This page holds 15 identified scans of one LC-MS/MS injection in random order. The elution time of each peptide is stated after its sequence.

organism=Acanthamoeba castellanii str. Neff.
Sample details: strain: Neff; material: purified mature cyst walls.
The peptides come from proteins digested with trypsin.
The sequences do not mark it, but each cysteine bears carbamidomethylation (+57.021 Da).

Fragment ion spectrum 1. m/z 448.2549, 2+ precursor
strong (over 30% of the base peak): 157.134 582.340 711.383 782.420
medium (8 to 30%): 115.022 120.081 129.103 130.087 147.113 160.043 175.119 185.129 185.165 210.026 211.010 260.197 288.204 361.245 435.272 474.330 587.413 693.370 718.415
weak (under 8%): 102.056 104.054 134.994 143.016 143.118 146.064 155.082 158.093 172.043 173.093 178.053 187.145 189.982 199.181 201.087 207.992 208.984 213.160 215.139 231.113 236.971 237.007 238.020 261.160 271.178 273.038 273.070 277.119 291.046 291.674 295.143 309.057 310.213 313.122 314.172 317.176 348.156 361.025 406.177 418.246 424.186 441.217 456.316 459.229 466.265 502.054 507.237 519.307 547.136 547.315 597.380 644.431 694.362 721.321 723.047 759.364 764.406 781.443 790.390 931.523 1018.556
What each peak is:
m/z 175.119: y(1)+
m/z 288.204: y(2)+
m/z 435.272: y(3)+
m/z 582.340: y(4)+
m/z 291.674: y(4)++
m/z 711.383: y(5)+
m/z 782.420: y(6)+
m/z 185.129: b(2)+
m/z 314.172: b(3)+
m/z 158.093: y(1)-NH3+
m/z 271.178: y(2)-NH3+
m/z 418.246: y(3)-NH3+
m/z 693.370: y(5)-H2O+
m/z 694.362: y(5)-NH3+
m/z 764.406: y(6)-H2O+
m/z 157.134: a(2)+
m/z 173.093: internal-AE-CO
m/z 201.087: internal-AE
m/z 261.160: internal-FL
m/z 277.119: internal-EF
m/z 295.143: internal-FF
m/z 348.156: internal-AEF
m/z 406.177: internal-EFF-H2O
m/z 424.186: internal-EFF
m/z 102.056: imm E
m/z 120.081: imm F
Best candidate: LAEFFLR, 99%
RT (min): 30.3

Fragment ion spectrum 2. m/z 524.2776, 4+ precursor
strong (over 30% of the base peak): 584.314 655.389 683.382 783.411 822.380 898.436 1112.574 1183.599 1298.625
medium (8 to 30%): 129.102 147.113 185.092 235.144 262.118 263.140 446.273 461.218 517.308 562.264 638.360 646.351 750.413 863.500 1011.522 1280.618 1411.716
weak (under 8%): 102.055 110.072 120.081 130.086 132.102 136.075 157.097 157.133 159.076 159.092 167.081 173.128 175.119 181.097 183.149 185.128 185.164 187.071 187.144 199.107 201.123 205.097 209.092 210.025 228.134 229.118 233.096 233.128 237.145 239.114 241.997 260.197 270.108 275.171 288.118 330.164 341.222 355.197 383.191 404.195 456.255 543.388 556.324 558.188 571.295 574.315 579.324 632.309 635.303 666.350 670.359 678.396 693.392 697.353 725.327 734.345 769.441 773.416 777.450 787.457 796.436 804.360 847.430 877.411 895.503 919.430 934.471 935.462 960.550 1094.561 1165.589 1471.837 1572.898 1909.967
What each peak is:
m/z 175.119: y(1)+
m/z 446.273: y(4)+
m/z 517.308: y(5)+
m/z 646.351: y(6)+
m/z 783.411: y(7)+
m/z 898.436: y(8)+
m/z 1011.522: y(9)+
m/z 1112.574: y(10)+
m/z 1183.599: y(11)+
m/z 1298.625: y(12)+
m/z 1411.716: y(13)+
m/z 1909.967: y(17)+
m/z 185.128: b(2)+
m/z 456.255: b(4)+
m/z 584.314: b(5)+
m/z 683.382: b(6)+
m/z 1094.561: y(10)-H2O+
m/z 1165.589: y(11)-H2O+
m/z 1280.618: y(12)-H2O+
m/z 697.353: y(13)-H2O++
m/z 666.350: b(6)-NH3+
m/z 157.133: a(2)+
m/z 655.389: a(6)+
m/z 159.076: internal-GT
m/z 187.071: internal-DA
m/z 201.123: internal-ID-CO
m/z 228.134: internal-QV
m/z 229.118: internal-ID
m/z 270.108: internal-DAT-H2O
m/z 288.118: internal-DAT
m/z 330.164: internal-TLD
m/z 102.055: imm E
m/z 110.072: imm H
Best candidate: AIRDQVIDATLDHEAGTLR, 99%
RT (min): 25.6

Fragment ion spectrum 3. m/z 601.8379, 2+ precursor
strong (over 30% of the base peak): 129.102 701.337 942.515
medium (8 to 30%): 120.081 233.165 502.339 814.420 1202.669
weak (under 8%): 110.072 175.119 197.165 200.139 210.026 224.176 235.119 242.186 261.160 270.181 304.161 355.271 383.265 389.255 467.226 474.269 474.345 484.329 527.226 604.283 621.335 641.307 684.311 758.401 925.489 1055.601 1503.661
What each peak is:
m/z 175.119: y(1)+
m/z 304.161: y(2)+
m/z 467.226: y(3)+
m/z 604.283: y(4)+
m/z 701.337: y(5)+
m/z 814.420: y(6)+
m/z 942.515: y(7)+
m/z 1055.601: y(8)+
m/z 261.160: b(2)+
m/z 389.255: b(3)+
m/z 502.339: b(4)+
m/z 684.311: y(5)-NH3+
m/z 925.489: y(7)-NH3+
m/z 484.329: b(4)-H2O+
m/z 233.165: a(2)+
m/z 474.345: a(4)+
m/z 1202.669: precursor+
m/z 235.119: internal-PH
m/z 242.186: internal-LK
m/z 355.271: internal-LKL
m/z 527.226: internal-PHYE
m/z 110.072: imm H
m/z 120.081: imm F
Best candidate: FLKLPHYER, 99%
RT (min): 21.5

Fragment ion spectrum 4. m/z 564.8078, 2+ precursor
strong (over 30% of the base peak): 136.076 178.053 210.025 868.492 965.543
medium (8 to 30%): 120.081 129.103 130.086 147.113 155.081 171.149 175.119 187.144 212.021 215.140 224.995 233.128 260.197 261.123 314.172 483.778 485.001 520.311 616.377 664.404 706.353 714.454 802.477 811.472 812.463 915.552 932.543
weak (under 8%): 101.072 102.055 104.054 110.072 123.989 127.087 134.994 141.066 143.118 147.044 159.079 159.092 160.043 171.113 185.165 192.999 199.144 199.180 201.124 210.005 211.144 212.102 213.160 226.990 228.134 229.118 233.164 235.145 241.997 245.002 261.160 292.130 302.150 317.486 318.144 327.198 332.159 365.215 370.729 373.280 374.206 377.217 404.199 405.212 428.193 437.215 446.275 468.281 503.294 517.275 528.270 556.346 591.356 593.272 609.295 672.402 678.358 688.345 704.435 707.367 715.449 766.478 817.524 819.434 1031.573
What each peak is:
m/z 147.113: y(1)+
m/z 260.197: y(2)+
m/z 373.280: y(3)+
m/z 664.404: y(6)+
m/z 811.472: y(7)+
m/z 868.492: y(8)+
m/z 965.543: y(9)+
m/z 261.123: b(2)+
m/z 318.144: b(3)+
m/z 129.103: y(1)-H2O+
m/z 130.086: y(1)-NH3+
m/z 233.128: a(2)+
m/z 127.087: internal-PG-CO
m/z 155.081: internal-PG
m/z 233.164: internal-FL-CO
m/z 261.160: internal-FL
m/z 292.130: internal-FGS
m/z 302.150: internal-PGF
m/z 405.212: internal-GSFL
m/z 593.272: internal-PGFGSF
m/z 120.081: imm F
m/z 136.076: imm Y
Best candidate: YPGFGSFLIK, 99%
RT (min): 33.7

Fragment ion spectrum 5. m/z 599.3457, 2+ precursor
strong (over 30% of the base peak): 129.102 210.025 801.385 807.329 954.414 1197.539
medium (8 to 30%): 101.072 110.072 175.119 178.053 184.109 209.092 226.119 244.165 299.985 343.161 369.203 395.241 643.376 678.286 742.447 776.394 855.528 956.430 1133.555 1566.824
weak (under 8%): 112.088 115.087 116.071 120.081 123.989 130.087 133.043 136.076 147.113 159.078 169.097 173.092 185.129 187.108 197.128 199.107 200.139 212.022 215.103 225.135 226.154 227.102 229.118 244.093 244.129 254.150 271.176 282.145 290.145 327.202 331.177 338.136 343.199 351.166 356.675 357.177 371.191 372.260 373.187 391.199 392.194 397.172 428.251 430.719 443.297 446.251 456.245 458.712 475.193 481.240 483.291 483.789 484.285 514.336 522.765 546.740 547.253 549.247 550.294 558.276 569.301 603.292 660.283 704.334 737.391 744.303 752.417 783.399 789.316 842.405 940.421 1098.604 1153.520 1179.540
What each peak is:
m/z 147.113: y(1)+
m/z 244.165: y(2)+
m/z 372.260: y(3)+
m/z 443.297: y(4)+
m/z 514.336: y(5)+
m/z 643.376: y(6)+
m/z 742.447: y(7)+
m/z 855.528: y(8)+
m/z 215.103: b(2)+
m/z 343.161: b(3)+
m/z 456.245: b(4)+
m/z 129.102: y(1)-H2O+
m/z 130.087: y(1)-NH3+
m/z 226.154: y(2)-H2O+
m/z 483.291: y(9)-H2O++
m/z 483.789: y(9)-NH3++
m/z 187.108: a(2)+
m/z 428.251: a(4)+
m/z 101.072: imm Q
Best candidate: VDQLVEAAKPK, 99%
RT (min): 17.2

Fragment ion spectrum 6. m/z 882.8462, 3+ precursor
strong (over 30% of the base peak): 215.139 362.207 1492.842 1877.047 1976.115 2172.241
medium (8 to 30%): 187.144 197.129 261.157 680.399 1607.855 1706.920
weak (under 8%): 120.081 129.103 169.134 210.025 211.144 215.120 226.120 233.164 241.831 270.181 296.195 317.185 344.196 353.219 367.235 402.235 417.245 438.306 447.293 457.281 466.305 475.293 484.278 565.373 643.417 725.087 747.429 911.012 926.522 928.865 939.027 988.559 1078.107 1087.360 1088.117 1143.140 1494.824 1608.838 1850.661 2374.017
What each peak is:
m/z 261.157: y(2)+
m/z 417.245: y(4)+
m/z 643.417: y(6)+
m/z 926.522: y(9)+
m/z 1492.842: y(14)+
m/z 1607.855: y(15)+
m/z 1706.920: y(16)+
m/z 1877.047: y(18)+
m/z 939.027: y(18)++
m/z 1976.115: y(19)+
m/z 988.559: y(19)++
m/z 2172.241: y(21)+
m/z 215.139: b(2)+
m/z 362.207: b(3)+
m/z 475.293: b(4)+
m/z 129.103: y(1)-H2O+
m/z 1078.107: y(21)-NH3++
m/z 197.129: b(2)-H2O+
m/z 344.196: b(3)-H2O+
m/z 457.281: b(4)-H2O+
m/z 187.144: a(2)+
m/z 447.293: a(4)+
m/z 211.144: internal-LP
m/z 270.181: internal-VGL
m/z 296.195: internal-PVV
m/z 353.219: internal-PVVG
m/z 466.305: internal-PVVGL
m/z 565.373: internal-PVVGLV
m/z 120.081: imm F
Best candidate: TIFLPVVGLVDPAELRPADLIGVNK, 99%
RT (min): 42.9

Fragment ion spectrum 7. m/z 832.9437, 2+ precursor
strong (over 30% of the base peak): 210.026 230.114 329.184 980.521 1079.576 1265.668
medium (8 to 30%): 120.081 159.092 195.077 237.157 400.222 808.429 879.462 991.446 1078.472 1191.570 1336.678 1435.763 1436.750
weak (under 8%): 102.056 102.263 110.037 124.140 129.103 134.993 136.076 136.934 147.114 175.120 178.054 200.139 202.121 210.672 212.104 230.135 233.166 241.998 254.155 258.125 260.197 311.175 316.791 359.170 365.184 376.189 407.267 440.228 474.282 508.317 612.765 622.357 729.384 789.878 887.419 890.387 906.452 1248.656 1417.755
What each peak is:
m/z 147.114: y(1)+
m/z 260.197: y(2)+
m/z 407.267: y(3)+
m/z 508.317: y(4)+
m/z 622.357: y(5)+
m/z 808.429: y(6)+
m/z 879.462: y(7)+
m/z 980.521: y(8)+
m/z 1079.576: y(9)+
m/z 1265.668: y(10)+
m/z 1336.678: y(11)+
m/z 1435.763: y(12)+
m/z 230.114: b(2)+
m/z 329.184: b(3)+
m/z 400.222: b(4)+
m/z 129.103: y(1)-H2O+
m/z 1248.656: y(10)-NH3+
m/z 1417.755: y(12)-H2O+
m/z 212.104: b(2)-H2O+
m/z 311.175: b(3)-H2O+
m/z 202.121: a(2)+
m/z 258.125: internal-AW
m/z 359.170: internal-TAW
m/z 120.081: imm F
m/z 159.092: imm W
Best candidate: TQVAWVTAWNTFLK, 99%
RT (min): 39.9

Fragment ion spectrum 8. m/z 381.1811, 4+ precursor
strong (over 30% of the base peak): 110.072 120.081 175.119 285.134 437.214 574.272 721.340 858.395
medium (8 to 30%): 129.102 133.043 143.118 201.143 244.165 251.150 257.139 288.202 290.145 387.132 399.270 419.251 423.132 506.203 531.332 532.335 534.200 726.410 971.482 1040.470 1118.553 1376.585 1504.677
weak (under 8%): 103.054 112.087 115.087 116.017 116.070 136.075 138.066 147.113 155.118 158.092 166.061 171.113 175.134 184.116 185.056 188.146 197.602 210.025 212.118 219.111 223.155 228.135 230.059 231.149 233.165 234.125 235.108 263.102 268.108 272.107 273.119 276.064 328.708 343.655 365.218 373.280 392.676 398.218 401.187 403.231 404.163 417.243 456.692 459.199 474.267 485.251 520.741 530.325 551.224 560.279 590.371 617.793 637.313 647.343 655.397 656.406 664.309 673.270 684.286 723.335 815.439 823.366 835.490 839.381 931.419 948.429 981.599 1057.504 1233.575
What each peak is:
m/z 175.119: y(1)+
m/z 290.145: y(2)+
m/z 437.214: y(3)+
m/z 219.111: y(3)++
m/z 574.272: y(4)+
m/z 721.340: y(5)+
m/z 858.395: y(6)+
m/z 971.482: y(7)+
m/z 1118.553: y(8)+
m/z 1233.575: y(9)+
m/z 404.163: b(3)+
m/z 551.224: b(4)+
m/z 664.309: b(5)+
m/z 401.187: b(6)++
m/z 948.429: b(7)+
m/z 158.092: y(1)-NH3+
m/z 273.119: y(2)-NH3+
m/z 1376.585: y(10)-NH3+
m/z 272.107: b(2)-NH3+
m/z 387.132: b(3)-NH3+
m/z 534.200: b(4)-NH3+
m/z 392.676: b(6)-NH3++
m/z 931.419: b(7)-NH3+
m/z 223.155: internal-IH-CO
m/z 235.108: internal-DF-CO
m/z 251.150: internal-IH
m/z 257.139: internal-HF-CO
m/z 263.102: internal-DF
m/z 276.064: internal-CD
m/z 285.134: internal-HF
m/z 398.218: internal-FIH
m/z 423.132: internal-CDF
m/z 110.072: imm H
m/z 112.087: imm R-NH3
m/z 120.081: imm F
m/z 133.043: imm C(cam)
Best candidate: KCDFIHFHFDR, 99%
RT (min): 25.4

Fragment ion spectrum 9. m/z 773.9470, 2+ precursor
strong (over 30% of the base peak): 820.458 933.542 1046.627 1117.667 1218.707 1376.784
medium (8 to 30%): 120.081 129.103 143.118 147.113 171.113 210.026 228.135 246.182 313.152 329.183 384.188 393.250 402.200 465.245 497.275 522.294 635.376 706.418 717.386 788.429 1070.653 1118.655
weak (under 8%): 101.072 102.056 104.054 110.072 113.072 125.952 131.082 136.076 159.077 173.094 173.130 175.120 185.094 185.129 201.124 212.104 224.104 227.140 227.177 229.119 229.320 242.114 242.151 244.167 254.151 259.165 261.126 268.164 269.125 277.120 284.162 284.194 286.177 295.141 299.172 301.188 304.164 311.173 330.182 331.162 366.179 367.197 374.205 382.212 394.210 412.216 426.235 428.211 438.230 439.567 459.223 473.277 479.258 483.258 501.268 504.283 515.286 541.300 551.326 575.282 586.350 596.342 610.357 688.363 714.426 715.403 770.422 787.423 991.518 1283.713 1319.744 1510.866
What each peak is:
m/z 147.113: y(1)+
m/z 246.182: y(2)+
m/z 393.250: y(3)+
m/z 522.294: y(4)+
m/z 635.376: y(5)+
m/z 706.418: y(6)+
m/z 820.458: y(7)+
m/z 933.542: y(8)+
m/z 1046.627: y(9)+
m/z 1117.667: y(10)+
m/z 1218.707: y(11)+
m/z 1376.784: y(13)+
m/z 171.113: b(2)+
m/z 228.135: b(3)+
m/z 329.183: b(4)+
m/z 501.268: b(6)+
m/z 129.103: y(1)-H2O+
m/z 504.283: y(4)-H2O+
m/z 715.403: y(14)-H2O++
m/z 311.173: b(4)-H2O+
m/z 412.216: b(5)-H2O+
m/z 483.258: b(6)-H2O+
m/z 596.342: b(7)-H2O+
m/z 1283.713: b(13)-H2O+
m/z 143.118: a(2)+
m/z 301.188: a(4)+
m/z 473.277: a(6)+
m/z 131.082: internal-GT-CO
m/z 159.077: internal-GT
m/z 173.094: internal-TA
m/z 185.129: internal-AL
m/z 227.177: internal-LL
m/z 268.164: internal-TAL-H2O
m/z 277.120: internal-EF
m/z 286.177: internal-TAL
m/z 299.172: internal-LNA
m/z 331.162: internal-AGTT
m/z 102.056: imm E
m/z 120.081: imm F
Best candidate: VAGTTALLNALEFVK, 99%
RT (min): 38.7

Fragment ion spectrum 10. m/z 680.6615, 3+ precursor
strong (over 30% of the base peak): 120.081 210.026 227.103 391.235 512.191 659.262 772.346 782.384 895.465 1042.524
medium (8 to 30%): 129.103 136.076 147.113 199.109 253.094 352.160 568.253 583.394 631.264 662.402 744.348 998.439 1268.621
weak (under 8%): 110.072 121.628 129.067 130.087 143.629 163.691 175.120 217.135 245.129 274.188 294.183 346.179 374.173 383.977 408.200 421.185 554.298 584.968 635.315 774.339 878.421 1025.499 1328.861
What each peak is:
m/z 147.113: y(1)+
m/z 294.183: y(2)+
m/z 391.235: y(3)+
m/z 554.298: y(4)+
m/z 782.384: y(6)+
m/z 895.465: y(7)+
m/z 1042.524: y(8)+
m/z 1268.621: y(10)+
m/z 253.094: b(2)+
m/z 352.160: b(3)+
m/z 512.191: b(4)+
m/z 659.262: b(5)+
m/z 772.346: b(6)+
m/z 998.439: b(8)+
m/z 129.103: y(1)-H2O+
m/z 130.087: y(1)-NH3+
m/z 1025.499: y(8)-NH3+
m/z 631.264: a(5)+
m/z 744.348: a(6)+
m/z 199.109: internal-PE-CO
m/z 217.135: internal-PF-CO
m/z 227.103: internal-PE
m/z 245.129: internal-PF
m/z 374.173: internal-PEF
m/z 110.072: imm H
m/z 120.081: imm F
m/z 136.076: imm Y
Best candidate: DHVCFLPEFLNNYPFK, 99%
RT (min): 37.7

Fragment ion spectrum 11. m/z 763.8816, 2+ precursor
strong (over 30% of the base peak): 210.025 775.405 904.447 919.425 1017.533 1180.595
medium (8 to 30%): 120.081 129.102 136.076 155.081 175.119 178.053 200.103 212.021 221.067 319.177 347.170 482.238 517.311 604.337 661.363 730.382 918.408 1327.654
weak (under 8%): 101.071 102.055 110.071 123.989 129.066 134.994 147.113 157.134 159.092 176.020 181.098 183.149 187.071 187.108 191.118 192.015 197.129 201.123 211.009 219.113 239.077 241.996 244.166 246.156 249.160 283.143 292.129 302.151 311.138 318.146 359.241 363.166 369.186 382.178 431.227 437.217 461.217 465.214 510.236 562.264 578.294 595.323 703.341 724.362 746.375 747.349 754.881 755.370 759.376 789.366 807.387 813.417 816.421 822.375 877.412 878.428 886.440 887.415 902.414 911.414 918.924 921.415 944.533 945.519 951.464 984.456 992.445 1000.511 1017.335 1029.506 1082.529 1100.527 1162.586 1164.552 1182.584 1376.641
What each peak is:
m/z 175.119: y(1)+
m/z 246.156: y(2)+
m/z 359.241: y(3)+
m/z 517.311: y(5)+
m/z 604.337: y(6)+
m/z 661.363: y(7)+
m/z 775.405: y(8)+
m/z 904.447: y(9)+
m/z 1017.533: y(10)+
m/z 1180.595: y(11)+
m/z 1327.654: y(12)+
m/z 129.066: b(2)+
m/z 200.103: b(3)+
m/z 347.170: b(4)+
m/z 510.236: b(5)+
m/z 886.440: y(9)-H2O+
m/z 887.415: y(9)-NH3+
m/z 1000.511: y(10)-NH3+
m/z 1162.586: y(11)-H2O+
m/z 992.445: b(10)-H2O+
m/z 101.071: a(2)+
m/z 319.177: a(4)+
m/z 482.238: a(5)+
m/z 754.881: precursor-H2O++
m/z 755.370: precursor-NH3++
m/z 191.118: internal-AF-CO
m/z 219.113: internal-AF
m/z 283.143: internal-FY-CO
m/z 311.138: internal-FY
m/z 382.178: internal-AFY
m/z 102.055: imm E
m/z 120.081: imm F
m/z 136.076: imm Y
Best candidate: GAAFYLENGSGTIAR, 99%
RT (min): 25.6

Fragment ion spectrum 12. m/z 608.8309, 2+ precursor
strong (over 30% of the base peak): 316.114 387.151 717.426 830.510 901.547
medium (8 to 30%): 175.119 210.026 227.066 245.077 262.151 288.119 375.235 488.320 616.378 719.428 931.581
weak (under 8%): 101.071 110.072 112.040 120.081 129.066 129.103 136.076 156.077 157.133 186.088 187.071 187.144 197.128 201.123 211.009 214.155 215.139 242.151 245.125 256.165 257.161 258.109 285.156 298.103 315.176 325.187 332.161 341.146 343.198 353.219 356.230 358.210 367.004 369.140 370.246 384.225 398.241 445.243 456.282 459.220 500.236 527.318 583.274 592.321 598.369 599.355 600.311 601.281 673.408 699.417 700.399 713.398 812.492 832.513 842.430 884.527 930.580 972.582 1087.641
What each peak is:
m/z 175.119: y(1)+
m/z 262.151: y(2)+
m/z 375.235: y(3)+
m/z 488.320: y(4)+
m/z 616.378: y(5)+
m/z 717.426: y(6)+
m/z 830.510: y(7)+
m/z 901.547: y(8)+
m/z 972.582: y(9)+
m/z 245.077: b(2)+
m/z 316.114: b(3)+
m/z 387.151: b(4)+
m/z 500.236: b(5)+
m/z 601.281: b(6)+
m/z 842.430: b(8)+
m/z 245.125: y(2)-NH3+
m/z 358.210: y(3)-NH3+
m/z 598.369: y(5)-H2O+
m/z 599.355: y(5)-NH3+
m/z 699.417: y(6)-H2O+
m/z 700.399: y(6)-NH3+
m/z 812.492: y(7)-H2O+
m/z 884.527: y(8)-NH3+
m/z 227.066: b(2)-H2O+
m/z 298.103: b(3)-H2O+
m/z 369.140: b(4)-H2O+
m/z 583.274: b(6)-H2O+
m/z 288.119: a(3)+
m/z 187.071: internal-DA
m/z 187.144: internal-IT-CO
m/z 197.128: internal-IT-H2O
m/z 201.123: internal-LS
m/z 214.155: internal-QL-CO
m/z 215.139: internal-IT
m/z 242.151: internal-QL
m/z 256.165: internal-AAI
m/z 258.109: internal-DAA
m/z 325.187: internal-ITQ-H2O
m/z 343.198: internal-ITQ
m/z 456.282: internal-ITQL
m/z 101.071: imm Q
Best candidate: [Acetyl]-SDAAITQLLSR, 99%
RT (min): 34.8

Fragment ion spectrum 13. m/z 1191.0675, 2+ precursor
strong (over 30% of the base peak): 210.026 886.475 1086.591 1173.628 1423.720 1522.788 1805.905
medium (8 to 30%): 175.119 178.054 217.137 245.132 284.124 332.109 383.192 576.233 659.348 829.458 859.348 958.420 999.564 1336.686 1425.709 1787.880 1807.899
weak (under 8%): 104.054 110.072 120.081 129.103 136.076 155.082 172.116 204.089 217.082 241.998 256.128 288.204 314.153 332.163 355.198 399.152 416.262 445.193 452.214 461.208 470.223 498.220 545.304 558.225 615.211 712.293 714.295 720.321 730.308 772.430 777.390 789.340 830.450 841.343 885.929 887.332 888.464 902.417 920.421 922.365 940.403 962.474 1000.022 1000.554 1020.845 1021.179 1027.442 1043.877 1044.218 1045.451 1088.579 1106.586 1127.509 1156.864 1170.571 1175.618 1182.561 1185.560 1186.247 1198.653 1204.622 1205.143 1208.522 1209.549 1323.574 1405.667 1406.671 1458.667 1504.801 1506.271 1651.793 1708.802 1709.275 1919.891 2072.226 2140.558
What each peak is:
m/z 175.119: y(1)+
m/z 288.204: y(2)+
m/z 416.262: y(3)+
m/z 545.304: y(4)+
m/z 659.348: y(5)+
m/z 772.430: y(6)+
m/z 829.458: y(7)+
m/z 886.475: y(8)+
m/z 999.564: y(9)+
m/z 1086.591: y(10)+
m/z 1173.628: y(11)+
m/z 1336.686: y(12)+
m/z 1423.720: y(13)+
m/z 1522.788: y(14)+
m/z 1805.905: y(17)+
m/z 245.132: b(2)+
m/z 332.163: b(3)+
m/z 461.208: b(4)+
m/z 576.233: b(5)+
m/z 730.308: b(7)+
m/z 859.348: b(8)+
m/z 958.420: b(9)+
m/z 1045.451: b(10)+
m/z 1208.522: b(11)+
m/z 1787.880: y(17)-H2O+
m/z 314.153: b(3)-H2O+
m/z 558.225: b(5)-H2O+
m/z 712.293: b(7)-H2O+
m/z 841.343: b(8)-H2O+
m/z 940.403: b(9)-H2O+
m/z 1027.442: b(10)-H2O+
m/z 217.137: a(2)+
m/z 1182.561: precursor-NH3++
m/z 155.082: internal-PG
m/z 217.082: internal-SE
m/z 284.124: internal-PGE
m/z 332.109: internal-SED
m/z 383.192: internal-PGEV
m/z 399.152: internal-EDPG
m/z 445.193: internal-LSED
m/z 470.223: internal-PGEVS
m/z 104.054: imm M
m/z 136.076: imm Y
Best candidate: MLSEDPGEVSYSSIGGLNEQIR, 99%
RT (min): 29.2

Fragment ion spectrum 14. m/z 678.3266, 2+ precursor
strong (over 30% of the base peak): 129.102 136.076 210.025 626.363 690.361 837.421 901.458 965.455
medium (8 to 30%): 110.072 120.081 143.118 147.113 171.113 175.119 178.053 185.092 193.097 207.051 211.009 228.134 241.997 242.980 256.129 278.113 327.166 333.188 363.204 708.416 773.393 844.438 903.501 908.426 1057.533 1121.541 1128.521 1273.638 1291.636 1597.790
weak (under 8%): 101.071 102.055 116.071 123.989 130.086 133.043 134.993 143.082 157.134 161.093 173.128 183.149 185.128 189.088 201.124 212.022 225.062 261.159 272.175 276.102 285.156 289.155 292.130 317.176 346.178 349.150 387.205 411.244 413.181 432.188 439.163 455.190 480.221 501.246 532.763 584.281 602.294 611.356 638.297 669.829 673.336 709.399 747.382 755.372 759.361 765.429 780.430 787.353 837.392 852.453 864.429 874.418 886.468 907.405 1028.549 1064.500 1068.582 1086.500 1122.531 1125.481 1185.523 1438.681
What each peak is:
m/z 175.119: y(1)+
m/z 333.188: y(3)+
m/z 480.221: y(4)+
m/z 690.361: y(6)+
m/z 837.392: y(7)+
m/z 908.426: y(8)+
m/z 965.455: y(9)+
m/z 1128.521: y(10)+
m/z 1185.523: y(11)+
m/z 171.113: b(2)+
m/z 228.134: b(3)+
m/z 626.363: y(6)-CH4SO+
m/z 673.336: y(6)-NH3+
m/z 773.393: y(7)-CH4SO+
m/z 844.438: y(8)-CH4SO+
m/z 901.458: y(9)-CH4SO+
m/z 1121.541: y(11)-CH4SO+
m/z 501.246: b(6)-H2O+
m/z 602.294: b(7)-CH4SO+
m/z 143.118: a(2)+
m/z 276.102: internal-GAM[Oxidation]
m/z 278.113: internal-GYG
m/z 292.130: internal-YGA
m/z 349.150: internal-GYGA
m/z 439.163: internal-YGAM[Oxidation]
m/z 136.076: imm Y
Best candidate: GLGYGAM[Oxidation]PIM[Oxidation]GTR, 99%
RT (min): 21.4

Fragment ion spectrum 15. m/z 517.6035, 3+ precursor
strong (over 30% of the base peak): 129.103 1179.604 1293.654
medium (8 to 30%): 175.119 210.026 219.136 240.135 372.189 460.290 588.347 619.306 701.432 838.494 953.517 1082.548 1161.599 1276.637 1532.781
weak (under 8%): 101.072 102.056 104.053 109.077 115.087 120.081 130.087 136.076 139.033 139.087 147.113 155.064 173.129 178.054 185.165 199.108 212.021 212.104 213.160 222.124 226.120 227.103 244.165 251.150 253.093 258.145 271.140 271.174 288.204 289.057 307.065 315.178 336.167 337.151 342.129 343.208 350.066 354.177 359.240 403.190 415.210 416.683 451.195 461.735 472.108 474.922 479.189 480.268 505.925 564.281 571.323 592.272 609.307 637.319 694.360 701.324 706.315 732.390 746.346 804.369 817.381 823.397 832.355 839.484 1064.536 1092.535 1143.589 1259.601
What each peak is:
m/z 175.119: y(1)+
m/z 288.204: y(2)+
m/z 359.240: y(3)+
m/z 460.290: y(4)+
m/z 588.347: y(5)+
m/z 701.432: y(6)+
m/z 838.494: y(7)+
m/z 953.517: y(8)+
m/z 1082.548: y(9)+
m/z 1179.604: y(10)+
m/z 1293.654: y(11)+
m/z 258.145: b(2)+
m/z 372.189: b(3)+
m/z 271.174: y(2)-NH3+
m/z 571.323: y(5)-NH3+
m/z 1064.536: y(9)-H2O+
m/z 1161.599: y(10)-H2O+
m/z 1276.637: y(11)-NH3+
m/z 240.135: b(2)-H2O+
m/z 354.177: b(3)-H2O+
m/z 226.120: b(4)-H2O++
m/z 832.355: b(7)-H2O+
m/z 416.683: b(7)-H2O++
m/z 102.056: a(1)+
m/z 199.108: internal-PE-CO
m/z 212.104: internal-NP
m/z 227.103: internal-PE
m/z 251.150: internal-HL
m/z 253.093: internal-DH
m/z 342.129: internal-PED
m/z 479.189: internal-PEDH
m/z 592.272: internal-PEDHL
m/z 101.072: imm Q
Best candidate: EKNPEDHLQTALR, 99%
RT (min): 17.7